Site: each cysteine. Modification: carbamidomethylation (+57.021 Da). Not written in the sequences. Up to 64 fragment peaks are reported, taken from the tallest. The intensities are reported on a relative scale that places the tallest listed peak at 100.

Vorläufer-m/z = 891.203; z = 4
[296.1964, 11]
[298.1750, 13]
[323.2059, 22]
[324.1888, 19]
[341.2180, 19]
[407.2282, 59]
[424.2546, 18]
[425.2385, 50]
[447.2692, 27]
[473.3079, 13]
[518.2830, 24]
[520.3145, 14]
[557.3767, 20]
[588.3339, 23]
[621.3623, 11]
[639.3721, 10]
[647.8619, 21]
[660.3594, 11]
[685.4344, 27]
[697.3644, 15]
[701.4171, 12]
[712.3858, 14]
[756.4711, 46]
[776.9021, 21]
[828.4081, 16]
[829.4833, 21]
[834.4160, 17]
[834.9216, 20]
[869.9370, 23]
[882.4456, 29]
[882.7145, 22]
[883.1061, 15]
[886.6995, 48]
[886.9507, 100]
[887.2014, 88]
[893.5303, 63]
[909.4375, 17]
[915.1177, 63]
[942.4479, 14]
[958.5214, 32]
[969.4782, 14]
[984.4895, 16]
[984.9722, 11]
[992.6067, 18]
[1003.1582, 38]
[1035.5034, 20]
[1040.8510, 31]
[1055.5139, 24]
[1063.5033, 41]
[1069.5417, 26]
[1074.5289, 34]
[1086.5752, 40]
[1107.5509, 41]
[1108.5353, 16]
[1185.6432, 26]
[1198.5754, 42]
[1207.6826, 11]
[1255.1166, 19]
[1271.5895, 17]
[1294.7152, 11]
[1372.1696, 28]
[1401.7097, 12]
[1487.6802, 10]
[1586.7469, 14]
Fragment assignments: {"557.3767": "y5", "685.4344": "y6", "756.4711": "y7", "893.5303": "y8", "447.2692": "y8(2+)", "992.6067": "y9", "1207.6826": "y11", "1294.7152": "y12", "647.8619": "y12(2+)", "712.3858": "y13(2+)", "776.9021": "y14(2+)", "834.4160": "y15(2+)", "869.9370": "y16(2+)", "1063.5033": "y20(2+)", "1198.5754": "y23(2+)", "1255.1166": "y24(2+)", "1372.1696": "y26(2+)", "915.1177": "y26(3+)", "969.4782": "y27(3+)", "1003.1582": "y28(3+)", "1040.8510": "y29(3+)", "1074.5289": "y30(3+)", "1107.5509": "y31(3+)", "341.2180": "b3", "323.2059": "b3-H2O", "324.1888": "b3-NH3", "424.2546": "b4-H2O", "425.2385": "b4-NH3", "639.3721": "b6-NH3", "660.3594": "b12-H2O(2+)", "886.6995": "p-H2O(4+)", "886.9507": "p-NH3(4+)", "834.9216": "y15(2+)+i", "887.2014": "p-NH3(4+)+i"}
Top hit: QIVTLTYPHIGNVGTNDADEESSQVHAQGLVIR
Posterior probability: 99%
Could also be: nothing close
Cleavages seen: 20 of 32; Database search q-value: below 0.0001; Species: Escherichia coli; Observed mass: 3560.783 Da
Another precursor seems to contribute: TNREPVMNLSESEVQEQLDNLVK (3+), giving y4 473.3079, y5 588.3339, b6 697.3644, y6 701.4171, b7 828.4081, b8 942.4479, y8 958.5214, y9 1086.5752, y10 1185.6432, b13 1487.6802, b14 1586.7469

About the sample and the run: Species listed for the study: Escherichia coli and Bacillus subtilis subsp. subtilis 6051-HGW. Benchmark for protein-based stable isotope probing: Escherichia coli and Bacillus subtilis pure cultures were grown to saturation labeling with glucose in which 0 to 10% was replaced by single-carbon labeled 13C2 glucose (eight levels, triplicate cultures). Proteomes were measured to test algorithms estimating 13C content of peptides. Sample details: strain: K12; material: cells; medium: M9 minimal medium with glucose; treatment: glucose-2-13C labeling; dose: 0% 13C2 glucose (natural abundance). The proteins had been digested by trypsin. Fragmentation: HCD; instrument: Q Exactive Plus.